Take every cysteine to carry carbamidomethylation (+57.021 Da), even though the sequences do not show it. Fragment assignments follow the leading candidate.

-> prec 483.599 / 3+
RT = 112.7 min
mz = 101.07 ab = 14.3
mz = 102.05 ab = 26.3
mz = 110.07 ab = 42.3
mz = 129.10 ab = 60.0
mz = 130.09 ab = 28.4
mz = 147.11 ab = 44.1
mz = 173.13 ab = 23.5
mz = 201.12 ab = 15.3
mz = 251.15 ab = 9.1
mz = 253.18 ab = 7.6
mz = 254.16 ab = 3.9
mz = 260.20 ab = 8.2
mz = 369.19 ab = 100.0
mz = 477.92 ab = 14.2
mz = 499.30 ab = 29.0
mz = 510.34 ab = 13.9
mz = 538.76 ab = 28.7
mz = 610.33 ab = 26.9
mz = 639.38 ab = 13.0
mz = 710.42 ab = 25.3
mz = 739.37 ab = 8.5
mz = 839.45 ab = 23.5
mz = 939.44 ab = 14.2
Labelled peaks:
- y1 +K, 147.11
- y2 +L, 260.20
- y4 +HL, 510.34
- y5 +E, 639.38
- y6 +A, 710.42
- y7 +E, 839.45
- b2 +RP, 254.16
- b3 +D, 369.19
- b5 +IQ, 610.33
- b6 +E, 739.37
- b8 +AE, 939.44
- b9^2 +H, 538.76
- y1-18, 129.10
- y1-17, 130.09
- parent-17^3, 477.92
- int(HL), 251.15
- Q immonium, 101.07
- E immonium, 102.05
- H immonium, 110.07
Possible identities: {"RPDIQEAEHLLK": "99%"}
Molecular formula: C63H105N19O20
Calculated monoisotopic mass: 1447.7783 Da
Matched intensity: 87%
Protein: Probable efflux pump outer membrane protein TtgC (ttgC, Q88N32)
Organism: Pseudomonas putida
Measured neutral mass: 1447.775 Da
Residues the ladder does not order: R1-P2, I4-Q5

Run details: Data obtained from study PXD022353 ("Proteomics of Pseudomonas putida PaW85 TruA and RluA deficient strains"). Organism(s): Pseudomonas putida KT2440. Cleaved with trypsin. For these measurements the instrument was LTQ Orbitrap XL.